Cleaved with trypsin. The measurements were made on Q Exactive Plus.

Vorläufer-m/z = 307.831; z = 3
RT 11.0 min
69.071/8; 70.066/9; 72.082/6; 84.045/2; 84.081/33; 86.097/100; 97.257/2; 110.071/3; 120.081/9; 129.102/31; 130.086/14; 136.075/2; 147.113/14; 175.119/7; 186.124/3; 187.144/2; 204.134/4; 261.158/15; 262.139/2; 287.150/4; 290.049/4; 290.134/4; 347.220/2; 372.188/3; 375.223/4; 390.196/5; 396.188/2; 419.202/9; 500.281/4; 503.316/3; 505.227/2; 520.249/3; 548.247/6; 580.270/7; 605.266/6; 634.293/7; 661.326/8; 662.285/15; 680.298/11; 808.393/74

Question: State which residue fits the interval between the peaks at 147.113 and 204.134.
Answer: A residue mass of 57.021, that of glycine (G), matches the observed gap of 57.021.

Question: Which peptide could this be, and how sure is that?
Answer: IFRDEGGK (confidence 99%)

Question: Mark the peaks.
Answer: 86.097 = immonium L/I, 808.393 = y(7), 84.081 = immonium K-NH3, 129.102 = y(1)-H2O, 261.158 = b(2), 147.113 = y(1), 130.086 = y(1)-NH3, 120.081 = immonium F, 419.202 = int FRD, 661.326 = b(5), 548.247 = int FRDE, 390.196 = y(4), 204.134 = y(2), 186.124 = y(2)-H2O, 372.188 = y(4)-H2O, 84.045 = immonium E-H2O, 396.188 = y(7)-NH3(2+), 505.227 = y(5)

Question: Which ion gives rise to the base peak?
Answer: Identity of m/z 86.097: immonium L/I - the immonium ion of leucine or isoleucine.

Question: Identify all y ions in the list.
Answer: y1, y2, y4, y5 and y7.